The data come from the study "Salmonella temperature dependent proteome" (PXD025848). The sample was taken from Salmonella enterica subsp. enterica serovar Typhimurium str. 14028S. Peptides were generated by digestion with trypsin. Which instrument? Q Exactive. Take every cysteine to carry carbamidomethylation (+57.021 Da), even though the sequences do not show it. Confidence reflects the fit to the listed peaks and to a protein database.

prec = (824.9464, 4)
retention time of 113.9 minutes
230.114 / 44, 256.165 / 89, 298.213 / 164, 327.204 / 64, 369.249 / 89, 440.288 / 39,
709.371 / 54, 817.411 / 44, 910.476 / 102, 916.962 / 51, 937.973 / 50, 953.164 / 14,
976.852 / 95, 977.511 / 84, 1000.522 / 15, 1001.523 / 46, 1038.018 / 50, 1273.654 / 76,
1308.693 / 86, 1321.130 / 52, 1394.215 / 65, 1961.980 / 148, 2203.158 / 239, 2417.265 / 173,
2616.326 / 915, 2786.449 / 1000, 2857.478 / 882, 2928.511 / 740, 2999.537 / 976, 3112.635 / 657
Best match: AILAAAGIAENVKISELSEEQIDTLRDEVAK
Confidence: good
Modifications: none | Formula: C142H242N38O51 | Precursor error: +1.6 ppm | Matched intensity: 90% | Bonds covered: 11 of 30 | Measured neutral mass: 3295.756 Da
Marked peaks:
y25 2786.45
y28 2999.54
y23 2616.33
y26 2857.48
y27 2928.51
y29 3112.64
y19 2203.16
b3 298.21
y17 1961.98
y24^3 910.48
y27^3 976.85
LAA internal 256.17
b4 369.25
y23^2 1308.69
LAAA internal 327.20
y18^2 1038.02
y16^2 937.97
b5 440.29
y28^3 1000.52
y26^3 953.16